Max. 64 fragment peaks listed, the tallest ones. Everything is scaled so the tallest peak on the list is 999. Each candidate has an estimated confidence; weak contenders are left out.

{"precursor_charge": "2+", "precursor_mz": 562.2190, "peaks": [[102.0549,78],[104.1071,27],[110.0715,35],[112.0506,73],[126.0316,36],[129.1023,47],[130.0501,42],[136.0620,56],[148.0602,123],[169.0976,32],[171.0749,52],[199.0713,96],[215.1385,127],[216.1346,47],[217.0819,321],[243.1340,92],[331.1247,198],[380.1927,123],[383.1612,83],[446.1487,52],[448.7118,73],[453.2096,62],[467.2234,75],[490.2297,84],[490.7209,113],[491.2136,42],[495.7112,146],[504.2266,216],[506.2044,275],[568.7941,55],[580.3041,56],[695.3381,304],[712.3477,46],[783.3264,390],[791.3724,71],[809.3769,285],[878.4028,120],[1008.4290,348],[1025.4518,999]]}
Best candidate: LEHSLDNS(+79.97)E
Posterior probability: 0.99
Mods: phosphorylation on S8
Molecular formula: C42H67N12O22P
Theoretical neutral mass: 1122.4230 Da
Explained intensity: 46%
Cleavages seen: 7 of 8
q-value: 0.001
From protein: Chloride channel protein (A0A913Y535)
Position in protein: 873-881
Neutral mass: 1122.423 Da
Order not shown by the fragments: L1-E2
Explained peaks:
102.0549  imm E
110.0715  imm H
130.0501  y1-H2O
148.0602  y1
215.1385  a2
217.0819  y2-H3PO4
243.1340  b2
331.1247  y3-H3PO4
380.1927  b3
446.1487  y4-H3PO4
453.2096  int(HSLD)
467.2234  b4
580.3041  b5
695.3381  b6
783.3264  y7-H3PO4
791.3724  b7-H2O
809.3769  b7
878.4028  b8-H3PO4

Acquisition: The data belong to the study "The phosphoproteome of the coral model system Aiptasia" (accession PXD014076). Sample from Exaiptasia diaphana. Sample conditions: material: whole anemones; extract: TiO2 phosphopeptide enrichment after high pH fractionation. The sample was digested using trypsin. Charge deconvolution was applied to those fragments whose charge was readable.